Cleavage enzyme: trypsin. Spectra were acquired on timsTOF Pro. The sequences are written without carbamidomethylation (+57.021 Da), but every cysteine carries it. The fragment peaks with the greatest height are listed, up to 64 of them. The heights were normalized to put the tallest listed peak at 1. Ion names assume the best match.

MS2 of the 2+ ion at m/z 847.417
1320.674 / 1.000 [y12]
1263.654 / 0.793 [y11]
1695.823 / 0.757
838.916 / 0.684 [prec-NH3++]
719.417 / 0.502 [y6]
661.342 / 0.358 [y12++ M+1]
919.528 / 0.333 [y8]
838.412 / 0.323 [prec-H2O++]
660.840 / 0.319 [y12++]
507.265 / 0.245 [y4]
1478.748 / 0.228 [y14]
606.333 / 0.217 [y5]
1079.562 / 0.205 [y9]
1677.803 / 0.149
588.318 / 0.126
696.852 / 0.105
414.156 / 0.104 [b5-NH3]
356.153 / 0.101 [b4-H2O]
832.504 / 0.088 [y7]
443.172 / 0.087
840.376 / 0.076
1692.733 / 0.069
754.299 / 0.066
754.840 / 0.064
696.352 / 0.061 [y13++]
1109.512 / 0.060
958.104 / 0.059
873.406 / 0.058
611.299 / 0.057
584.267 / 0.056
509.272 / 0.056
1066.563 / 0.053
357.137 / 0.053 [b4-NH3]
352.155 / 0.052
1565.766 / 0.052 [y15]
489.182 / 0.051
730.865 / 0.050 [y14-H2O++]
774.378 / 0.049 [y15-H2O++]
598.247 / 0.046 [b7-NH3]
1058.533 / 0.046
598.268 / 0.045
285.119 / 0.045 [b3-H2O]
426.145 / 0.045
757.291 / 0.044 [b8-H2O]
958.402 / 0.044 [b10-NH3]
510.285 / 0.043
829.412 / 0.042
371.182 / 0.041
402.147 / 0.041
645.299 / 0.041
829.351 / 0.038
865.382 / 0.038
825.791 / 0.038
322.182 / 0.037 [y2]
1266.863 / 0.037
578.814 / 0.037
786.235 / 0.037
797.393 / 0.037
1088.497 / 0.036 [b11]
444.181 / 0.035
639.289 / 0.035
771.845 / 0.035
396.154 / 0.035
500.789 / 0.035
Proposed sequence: QSSAGPSCSILVNAFR (confidence 0.99)
Molecular formula: C71H116N22O24S
Calculated mass: 1692.8254 Da
Bond coverage: 12 of 15
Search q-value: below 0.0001
Neutral mass: 1692.819 Da
Order not shown by the fragments: P6-S7, N13-A14, F15-R16